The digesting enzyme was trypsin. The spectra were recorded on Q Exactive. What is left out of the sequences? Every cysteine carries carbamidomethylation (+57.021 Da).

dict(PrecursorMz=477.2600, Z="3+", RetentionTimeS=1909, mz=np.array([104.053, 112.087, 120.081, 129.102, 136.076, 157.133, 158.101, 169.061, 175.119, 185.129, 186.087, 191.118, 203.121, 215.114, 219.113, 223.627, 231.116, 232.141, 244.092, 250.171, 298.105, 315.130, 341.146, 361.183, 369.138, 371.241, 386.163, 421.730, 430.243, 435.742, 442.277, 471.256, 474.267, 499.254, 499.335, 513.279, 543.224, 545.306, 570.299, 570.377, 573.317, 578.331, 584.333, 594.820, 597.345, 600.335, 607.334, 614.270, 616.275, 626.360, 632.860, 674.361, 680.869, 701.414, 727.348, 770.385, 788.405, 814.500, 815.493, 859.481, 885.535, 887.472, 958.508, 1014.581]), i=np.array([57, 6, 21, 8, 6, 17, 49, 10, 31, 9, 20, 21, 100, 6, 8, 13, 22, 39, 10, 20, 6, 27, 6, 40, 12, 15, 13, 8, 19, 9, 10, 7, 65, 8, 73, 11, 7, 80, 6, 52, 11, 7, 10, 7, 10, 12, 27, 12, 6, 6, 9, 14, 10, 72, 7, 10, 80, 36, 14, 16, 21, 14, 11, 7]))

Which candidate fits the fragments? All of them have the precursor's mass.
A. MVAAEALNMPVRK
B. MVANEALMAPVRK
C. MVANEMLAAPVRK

MVANEALMAPVRK, choice B. Matching the b and y ions to the spectrum gives 4 for A, 10 for B and 7 for C.

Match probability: 0.99
Peaks accounted for:
| m/z | ion |
|---|---|
| 499.335 | y4 |
| 250.171 | y4++ |
| 570.377 | y5 |
| 701.414 | y6 |
| 814.500 | y7 |
| 885.535 | y8 |
| 1014.581 | y9 |
| 600.335 | y11++ |
| 231.116 | b2 |
| 616.275 | b6 |
| 129.102 | y1-H2O |
| 203.121 | a2 |
| 471.256 | prec-H2O+++ |
| 315.130 | ANE internal |
| 104.053 | Imm-M |
| 112.087 | Imm-R-NH3 |
Likely also present: AFLRGENVAIEGR (3+), giving y1 175.119, b2 219.113, y2 232.141, y3 361.183, y4 474.267, y5 545.306, b6 674.361, b7 788.405, b8 887.472, b9 958.508